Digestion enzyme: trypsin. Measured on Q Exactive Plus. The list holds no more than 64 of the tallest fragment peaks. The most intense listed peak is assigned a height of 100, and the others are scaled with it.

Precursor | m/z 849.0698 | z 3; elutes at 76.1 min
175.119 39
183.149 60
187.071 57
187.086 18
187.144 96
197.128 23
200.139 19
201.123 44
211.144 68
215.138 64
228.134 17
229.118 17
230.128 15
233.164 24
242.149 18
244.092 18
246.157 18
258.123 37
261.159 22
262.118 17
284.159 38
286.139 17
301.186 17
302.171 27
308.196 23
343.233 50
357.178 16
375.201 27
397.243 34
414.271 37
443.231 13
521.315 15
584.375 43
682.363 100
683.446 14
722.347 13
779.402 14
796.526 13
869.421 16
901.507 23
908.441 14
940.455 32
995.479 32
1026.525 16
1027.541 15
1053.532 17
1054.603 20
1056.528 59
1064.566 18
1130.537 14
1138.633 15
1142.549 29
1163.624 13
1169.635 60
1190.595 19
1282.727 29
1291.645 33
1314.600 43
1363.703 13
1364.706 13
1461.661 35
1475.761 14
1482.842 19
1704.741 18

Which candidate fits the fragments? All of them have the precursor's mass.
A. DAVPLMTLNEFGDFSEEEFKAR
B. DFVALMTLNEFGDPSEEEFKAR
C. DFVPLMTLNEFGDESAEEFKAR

(A)
Ion types: b and y; matched: 14 for A, 7 for B and 5 for C.

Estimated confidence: high
Annotation:
y1+: 175.119
b2+: 187.071
y2+: 246.157
y4++: 261.159
b3+: 286.139
internal-LNE: 357.178
internal-PLMT: 443.231
y4+: 521.315
y6+: 779.402
y7+: 908.441
y8+: 995.479
y19++: 1130.537
y9+: 1142.549
y11+: 1314.600
y12+: 1461.661
y14+: 1704.741